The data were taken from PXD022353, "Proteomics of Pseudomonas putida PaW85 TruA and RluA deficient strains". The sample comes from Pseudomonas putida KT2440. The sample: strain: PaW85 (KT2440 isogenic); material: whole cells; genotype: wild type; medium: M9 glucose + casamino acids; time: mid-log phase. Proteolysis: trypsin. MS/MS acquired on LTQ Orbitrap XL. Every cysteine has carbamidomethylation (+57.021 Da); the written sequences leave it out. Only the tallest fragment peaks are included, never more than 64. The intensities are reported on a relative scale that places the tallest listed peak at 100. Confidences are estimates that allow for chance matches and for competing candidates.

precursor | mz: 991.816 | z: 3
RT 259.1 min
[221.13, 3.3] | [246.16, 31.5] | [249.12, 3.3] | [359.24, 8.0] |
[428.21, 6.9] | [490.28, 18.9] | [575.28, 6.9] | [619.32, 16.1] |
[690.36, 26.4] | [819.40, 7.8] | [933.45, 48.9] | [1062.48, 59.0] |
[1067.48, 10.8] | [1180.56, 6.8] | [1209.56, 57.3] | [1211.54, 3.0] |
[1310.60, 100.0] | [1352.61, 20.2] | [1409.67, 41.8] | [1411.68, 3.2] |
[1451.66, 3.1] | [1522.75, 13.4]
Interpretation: AATTTFMTNQIGDVLVTFENEAEMIAR
Confidence: 99%
Modifications: none
Intensity explained: 99%
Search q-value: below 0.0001
Species: Pseudomonas putida
Measured neutral mass: 2972.426 Da
Residues the ladder does not order: A1-Q10, G12-D13, A26-R27
Peaks accounted for:
[221.13, 3.3] (internal-TF-CO) | [246.16, 31.5] (y2) | [249.12, 3.3] (internal-TF) | [359.24, 8.0] (y3) |
[428.21, 6.9] (b5-H2O) | [490.28, 18.9] (y4) | [575.28, 6.9] (b6-H2O) | [619.32, 16.1] (y5) |
[690.36, 26.4] (y6) | [819.40, 7.8] (y7) | [933.45, 48.9] (y8) | [1062.48, 59.0] (y9) |
[1067.48, 10.8] (b10) | [1180.56, 6.8] (b11) | [1209.56, 57.3] (y10) | [1211.54, 3.0] (?) |
[1310.60, 100.0] (y11) | [1352.61, 20.2] (b13) | [1409.67, 41.8] (y12) | [1411.68, 3.2] (?) |
[1451.66, 3.1] (b14) | [1522.75, 13.4] (y13)